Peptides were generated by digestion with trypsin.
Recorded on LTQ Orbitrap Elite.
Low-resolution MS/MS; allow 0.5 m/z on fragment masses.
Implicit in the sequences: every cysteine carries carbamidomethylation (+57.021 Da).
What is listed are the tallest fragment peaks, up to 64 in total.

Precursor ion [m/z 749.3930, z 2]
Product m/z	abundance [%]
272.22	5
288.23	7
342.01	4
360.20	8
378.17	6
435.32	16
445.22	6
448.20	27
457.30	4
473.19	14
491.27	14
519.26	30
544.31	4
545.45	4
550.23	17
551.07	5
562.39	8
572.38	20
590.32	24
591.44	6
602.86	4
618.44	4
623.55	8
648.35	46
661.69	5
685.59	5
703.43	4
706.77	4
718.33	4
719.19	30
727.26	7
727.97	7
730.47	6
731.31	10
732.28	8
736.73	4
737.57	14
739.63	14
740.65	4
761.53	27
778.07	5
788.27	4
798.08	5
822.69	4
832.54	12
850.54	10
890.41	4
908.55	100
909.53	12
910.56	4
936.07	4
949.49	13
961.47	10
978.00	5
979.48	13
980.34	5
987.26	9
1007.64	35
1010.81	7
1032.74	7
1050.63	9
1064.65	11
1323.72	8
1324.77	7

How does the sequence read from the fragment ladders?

Since the precursor at m/z 749.3930 has charge 2+, its neutral mass is 1496.771 Da.

For the y series, read from the C-terminus and start from water plus a proton (19.018):
y2 288.23: +269.21 = a gap, perhaps L/I + R
y3 448.20: +159.97 = C(+57.02)
y4 519.26: +71.06 = A
y5 648.35: +129.09 = E
y6 761.53: +113.18 = L/I
y7 908.55: +147.02 = F
y8 1007.64: +99.09 = V
The gap from the last y ion to the whole peptide (MH+) is 490.14, which corresponds to a gap that this step does not resolve

b series, N-terminal end first, starting from the mass of a proton (1.007):
b? 378.17: +377.16 = a gap that this step does not resolve
b? 491.27: +113.10 = L/I
b? 590.32: +99.05 = V
b? 737.57: +147.25 = F
b? 850.54: +112.97 = L/I
b? 979.48: +128.94 = E
b? 1050.63: +71.15 = A
b? 1323.72: +273.09 = a gap, perhaps C(+57.02) + L/I, or S + W
Delta mass, final b ion to full peptide (MH+ minus water): 156.05 = R

Between the cleavages of b 1323.72 and y 288.23, by the precursor mass: 113.16 = L/I

Sequence with mass gaps: [377.16 Da]LVFLEACLR. L = Leu or Ile.

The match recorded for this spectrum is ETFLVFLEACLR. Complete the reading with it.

The gap of 377.16 is ETF, calculated 377.159.
Whole peptide: calculated 1496.770 Da, measured 1496.771.

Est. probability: 0.99
Ions assigned:
908.55	y7
648.35	y5
1007.64	y8
519.26	y4
761.53	y6
448.20	y3
590.32	b5
572.38	b5-H2O
473.19	b4-H2O
491.27	b4
737.57	b6
979.48	b8
832.54	b7-H2O
909.53	y7 isotope
961.47	b8-H2O
850.54	b7
1050.63	b9
360.20	b3-H2O
1323.72	b11
562.39	a5
288.23	y2
1032.74	b9-H2O
1324.77	b11 isotope
591.44	b5 isotope
378.17	b3
980.34	b8 isotope
890.41	y7-H2O